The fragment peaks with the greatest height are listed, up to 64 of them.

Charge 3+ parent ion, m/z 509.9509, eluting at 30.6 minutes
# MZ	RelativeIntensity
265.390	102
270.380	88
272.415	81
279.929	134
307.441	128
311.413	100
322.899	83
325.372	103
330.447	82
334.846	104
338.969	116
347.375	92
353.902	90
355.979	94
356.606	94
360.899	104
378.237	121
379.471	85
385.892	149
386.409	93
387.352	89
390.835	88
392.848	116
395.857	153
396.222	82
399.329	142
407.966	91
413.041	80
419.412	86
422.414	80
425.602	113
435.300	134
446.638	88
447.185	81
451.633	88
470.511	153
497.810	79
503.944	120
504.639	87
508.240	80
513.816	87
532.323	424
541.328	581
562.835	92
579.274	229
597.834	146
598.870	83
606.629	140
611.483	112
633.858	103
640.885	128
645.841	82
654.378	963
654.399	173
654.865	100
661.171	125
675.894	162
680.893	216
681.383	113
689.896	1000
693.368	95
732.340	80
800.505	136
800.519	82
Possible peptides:
#1 AARLFKLPPSPEAM (highly likely)
Mods: none; Molecular formula: C70H114N18O18S; Precursor error: +1.9 ppm; Share of listed intensity explained: 42%; Bond coverage: 5 of 13; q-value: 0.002; Protein's organism: Mus musculus; Precursor neutral mass: 1526.831 Da; Residues whose order the peaks leave open: A1-L7, P11-E12
Ion assignments: 447.185 y4, 497.810 b9^2+, 503.944 precursor-H2O^3+, 508.240 int PPSPE, 532.323 b10-H2O^2+, 541.328 b10^2+, 579.274 int PPSPEA, 654.378 b12^2+, 680.893 b13-H2O^2+, 681.383 b13-NH3^2+, 689.896 b13^2+, 800.519 b7

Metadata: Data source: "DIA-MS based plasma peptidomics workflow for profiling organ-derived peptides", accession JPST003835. Origin (species): Mus musculus. Recorded for this sample: material: hippocampus; extract: endogenous peptide extract. Take into account that no protease digestion was applied to these peptides. Note that the instrument was timsTOF HT.